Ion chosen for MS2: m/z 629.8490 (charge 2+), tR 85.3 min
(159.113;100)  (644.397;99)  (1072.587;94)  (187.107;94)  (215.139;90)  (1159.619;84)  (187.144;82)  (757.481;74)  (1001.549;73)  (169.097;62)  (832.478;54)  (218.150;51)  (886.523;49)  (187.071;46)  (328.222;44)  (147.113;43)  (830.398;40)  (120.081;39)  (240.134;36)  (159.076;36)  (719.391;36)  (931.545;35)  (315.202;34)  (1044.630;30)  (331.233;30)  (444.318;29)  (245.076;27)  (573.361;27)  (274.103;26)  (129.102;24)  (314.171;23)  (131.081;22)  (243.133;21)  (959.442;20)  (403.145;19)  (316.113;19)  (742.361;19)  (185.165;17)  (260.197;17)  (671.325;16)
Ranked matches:
#1 VSADELAELIAK | 0.99
Formula: C55H95N13O20
Theoretical neutral mass: 1257.6816 Da
Bond coverage: 11 of 11
Protein: EF-hand domain-containing protein (AXG93_1847s1380, A0A176VIC0)
Taxon: Marchantia polymorpha
Ions assigned: 159.11 is a2, 644.40 is y6, 1072.59 is y10, 187.11 is b2, 1159.62 is y11, 757.48 is y7, 1001.55 is y9, 169.10 is b2-H2O, 218.15 is y2, 886.52 is y8, 187.07 is int(AD), 147.11 is y1, 240.13 is b3-H2O, 159.08 is int(SA), 331.23 is y3, 444.32 is y4, 245.08 is int(DE), 573.36 is y5, 274.10 is int(SAD), 129.10 is y1-H2O, 314.17 is int(ELA), 131.08 is int(SA-CO), 243.13 is int(EL), 403.15 is int(SADE), 316.11 is int(ADE)
Likely co-fragmented peptide: TLLVLSGVTDLK/2 at m/z 629.88, with 215.14 is b2, 260.20 is y2, 328.22 is b3, 719.39 is y7, 832.48 is y8, 931.55 is y9, 1044.63 is y10

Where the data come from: The sample originates from Marchantia polymorpha. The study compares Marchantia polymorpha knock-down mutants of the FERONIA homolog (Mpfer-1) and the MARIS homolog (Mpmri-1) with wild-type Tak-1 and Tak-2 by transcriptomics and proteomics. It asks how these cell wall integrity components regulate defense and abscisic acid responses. Conditions of this sample: run type: fraction series; material: thallus with rhizoids; pooled conditions: Tak-1, Tak-2, Mpfer-1, Mpmri-1; extract: strong cation exchange fractionation; fraction: SCX fraction 5. Peptides were generated by digestion with trypsin. The fragmentation method was HCD, and the measurements were made on Q Exactive Plus.